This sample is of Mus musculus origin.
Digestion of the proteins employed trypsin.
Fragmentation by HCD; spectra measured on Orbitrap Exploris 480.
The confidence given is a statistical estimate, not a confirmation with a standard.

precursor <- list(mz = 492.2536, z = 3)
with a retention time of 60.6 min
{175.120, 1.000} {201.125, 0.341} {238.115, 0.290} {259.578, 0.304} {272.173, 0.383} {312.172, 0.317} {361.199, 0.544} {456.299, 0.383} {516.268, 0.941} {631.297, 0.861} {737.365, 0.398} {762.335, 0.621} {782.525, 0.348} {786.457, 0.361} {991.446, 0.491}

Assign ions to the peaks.
y(1): 175.120
y(4): 516.268
y(5): 631.297
y(6): 762.335
y(9): 991.446

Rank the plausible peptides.
LKELGATMDGFHR
Conf.: 99%
Also possible: none